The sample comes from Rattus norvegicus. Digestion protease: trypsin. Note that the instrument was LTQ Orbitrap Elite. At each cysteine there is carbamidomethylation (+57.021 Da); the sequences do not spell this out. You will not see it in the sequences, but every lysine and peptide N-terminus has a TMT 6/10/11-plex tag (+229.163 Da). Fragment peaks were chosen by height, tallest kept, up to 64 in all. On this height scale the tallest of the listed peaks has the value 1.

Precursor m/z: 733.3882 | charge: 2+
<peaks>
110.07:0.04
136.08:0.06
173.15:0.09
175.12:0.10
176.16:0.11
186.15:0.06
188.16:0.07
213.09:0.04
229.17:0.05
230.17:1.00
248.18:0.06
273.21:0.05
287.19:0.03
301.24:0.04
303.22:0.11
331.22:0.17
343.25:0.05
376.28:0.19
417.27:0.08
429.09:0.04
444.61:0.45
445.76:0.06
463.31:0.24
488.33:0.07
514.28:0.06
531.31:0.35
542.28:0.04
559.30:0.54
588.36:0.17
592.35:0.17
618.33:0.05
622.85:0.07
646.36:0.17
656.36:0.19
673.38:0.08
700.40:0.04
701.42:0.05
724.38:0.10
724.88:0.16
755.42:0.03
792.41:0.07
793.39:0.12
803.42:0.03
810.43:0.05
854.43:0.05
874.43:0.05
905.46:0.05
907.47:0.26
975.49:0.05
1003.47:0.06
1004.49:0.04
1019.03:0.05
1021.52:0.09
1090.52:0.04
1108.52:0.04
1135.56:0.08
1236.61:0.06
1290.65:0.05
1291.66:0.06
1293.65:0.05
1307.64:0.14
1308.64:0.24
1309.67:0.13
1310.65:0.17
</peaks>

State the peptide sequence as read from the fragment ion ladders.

Precursor m/z 733.3882 at 2+ works out to 1464.762 Da neutral mass.

Take water plus a proton (19.018) as the start and read the y series from the C-terminus:
y1 376.28: +357.26 = K(+229.16)
y2 463.31: +87.03 = S
y3 592.35: +129.04 = E
y 810.43: +218.08 = possibly A + M(+15.99), or M + S (order not shown)
y 907.47: +97.04 = P
y 1021.52: +114.05 = N
y 1135.56: +114.04 = N
Final y -> MH+: 330.21 = T with the terminal +229.16

b series read N-terminus first; origin at a proton (1.007):
b1 331.22: +330.21 = T with the terminal +229.16
b3 559.30: +228.08 = possibly M + P, or N + N (order not shown)
b4 656.36: +97.06 = P
b 874.43: +218.07 = possibly A + M(+15.99), or M + S (order not shown)
b 1003.47: +129.04 = E
Subtract the last b ion from the whole peptide (MH+, less water): 444.29 = possibly K(+229.16) + S (order not shown)

The steps fix TNNP[218.07 Da]ESK, where a mass stands for residues that they leave open.

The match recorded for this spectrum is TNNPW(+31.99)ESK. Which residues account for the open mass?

218.07 Da is W(+31.99), whose residues add up to 218.069.
The whole peptide comes to 1464.761 Da, against 1464.762 measured.

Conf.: highly likely, 90%
Interpreted peaks:
y1: 376.28
y2: 463.31
y3: 592.35
y4: 810.43
y5: 907.47
y6: 1021.52
y7: 1135.56
b1: 331.22
b3: 559.30
b4: 656.36
b5: 874.43
b6: 1003.47
y4-H2O: 792.41
y4-NH3: 793.39
y6-NH3: 1004.49
b3-NH3: 542.28
a1: 303.22
a2: 417.27
a3: 531.31
precursor-H2O++: 724.38
precursor-NH3++: 724.88
intact tag: 230.17